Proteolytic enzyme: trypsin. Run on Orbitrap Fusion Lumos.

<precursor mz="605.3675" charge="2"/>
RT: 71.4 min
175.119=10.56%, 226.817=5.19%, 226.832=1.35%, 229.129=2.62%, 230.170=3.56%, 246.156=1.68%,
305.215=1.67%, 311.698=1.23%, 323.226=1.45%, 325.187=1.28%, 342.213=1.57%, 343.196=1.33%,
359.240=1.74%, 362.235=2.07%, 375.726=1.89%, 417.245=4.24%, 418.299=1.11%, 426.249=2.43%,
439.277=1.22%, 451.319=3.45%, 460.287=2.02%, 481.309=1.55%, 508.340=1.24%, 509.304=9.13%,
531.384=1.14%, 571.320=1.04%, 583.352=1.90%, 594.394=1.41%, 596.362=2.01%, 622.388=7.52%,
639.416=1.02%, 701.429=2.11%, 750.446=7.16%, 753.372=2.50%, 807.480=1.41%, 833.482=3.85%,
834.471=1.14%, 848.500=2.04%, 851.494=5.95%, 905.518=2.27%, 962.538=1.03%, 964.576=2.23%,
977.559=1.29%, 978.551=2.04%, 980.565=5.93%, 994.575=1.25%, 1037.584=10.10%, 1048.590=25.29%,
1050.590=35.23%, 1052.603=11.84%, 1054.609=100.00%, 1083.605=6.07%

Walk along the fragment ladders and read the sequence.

For the precursor at m/z 605.3675 in charge state 2+, the neutral mass is 1208.720 Da.

y series from the C-terminal end, starting value H2O + H+ (19.018):
y1 175.119: +156.101 = R
y2 246.156: +71.037 = A
y3 359.240: +113.084 = L/I
y4 460.287: +101.047 = T
y6 701.429: +241.142 = a gap that fits L/I + Q (order open)
y7 848.500: +147.071 = F
From: last y ion; to: whole peptide (MH+); difference: 361.23 = G with the terminal +304.21

From a start of one proton (1.007), the b ions read from the N-terminal end:
b1 362.235: +361.228 = G with the terminal +304.21
b2 509.304: +147.069 = F
b3 622.388: +113.084 = L/I
b4 750.446: +128.058 = Q
b5 851.494: +101.048 = T
b6 964.576: +113.082 = L/I
Spacing between the final b ion and MH+ minus water: 227.14 = a gap that fits A + R, or L/I + N, or Q + V (order open)

matched_peptide = (tmtpro)-GFLQTLAR; calculated_mass = 1208.720 Da. The steps do not tell L from I, so the letters chosen there are not shown by the ladders.

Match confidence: confident
Fragment matches:
175.119,y(1)+
246.156,y(2)+
359.240,y(3)+
460.287,y(4)+
701.429,y(6)+
848.500,y(7)+
362.235,b(1)+
509.304,b(2)+
622.388,b(3)+
750.446,b(4)+
851.494,b(5)+
964.576,b(6)+
229.129,y(2)-NH3+
342.213,y(3)-NH3+
571.320,y(5)-NH3+
833.482,b(5)-H2O+
834.471,b(5)-NH3+
481.309,a(2)+
594.394,a(3)+
596.362,prec-H2O++
325.187,int LQT-H2O
343.196,int LQT
305.215,whole tag